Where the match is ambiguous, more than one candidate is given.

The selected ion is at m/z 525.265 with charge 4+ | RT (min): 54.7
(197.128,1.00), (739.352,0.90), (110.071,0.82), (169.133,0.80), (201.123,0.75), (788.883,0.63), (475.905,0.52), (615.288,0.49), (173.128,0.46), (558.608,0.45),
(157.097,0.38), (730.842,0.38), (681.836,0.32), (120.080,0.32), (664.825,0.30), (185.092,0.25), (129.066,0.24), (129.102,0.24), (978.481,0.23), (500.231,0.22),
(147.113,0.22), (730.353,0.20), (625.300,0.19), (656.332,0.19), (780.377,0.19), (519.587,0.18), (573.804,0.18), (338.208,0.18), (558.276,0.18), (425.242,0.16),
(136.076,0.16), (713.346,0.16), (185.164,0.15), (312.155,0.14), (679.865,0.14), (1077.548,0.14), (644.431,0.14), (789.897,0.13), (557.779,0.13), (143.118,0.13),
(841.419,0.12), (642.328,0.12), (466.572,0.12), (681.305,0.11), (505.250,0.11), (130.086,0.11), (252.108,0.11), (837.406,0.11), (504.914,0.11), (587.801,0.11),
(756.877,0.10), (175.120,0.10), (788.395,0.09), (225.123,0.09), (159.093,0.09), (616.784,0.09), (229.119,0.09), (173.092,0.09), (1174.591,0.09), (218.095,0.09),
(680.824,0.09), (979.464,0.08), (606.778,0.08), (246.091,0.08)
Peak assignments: 110.071 Imm-H; 197.128 a2; 225.123 b2; 312.155 int(PVD); 338.208 b3; 425.242 b4; 500.231 y4; 558.608 y14+++; 616.784 y10-NH3++; 625.300 y10++; 681.836 y11++; 730.353 y12-H2O++; 730.842 y12-NH3++; 739.352 y12++; 780.377 y13-NH3++; 788.883 y13++; 837.406 y14++
Candidate sequences:
* (pyro)-EILSPVDIIDRNNHHNMV	low

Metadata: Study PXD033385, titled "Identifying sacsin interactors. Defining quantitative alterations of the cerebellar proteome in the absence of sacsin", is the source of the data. The study's record names Homo sapiens and Mus musculus. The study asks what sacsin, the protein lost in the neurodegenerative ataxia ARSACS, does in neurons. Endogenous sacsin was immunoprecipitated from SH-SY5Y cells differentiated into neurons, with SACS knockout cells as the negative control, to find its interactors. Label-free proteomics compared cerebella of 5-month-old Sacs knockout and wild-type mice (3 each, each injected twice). Sample details: strain: C57BL/6; material: cerebellum; genotype: wild type; extract: whole tissue lysate (8 M urea); method: Orbitrap Exploris 480. enzyme=trypsin. Fragmentation | HCD.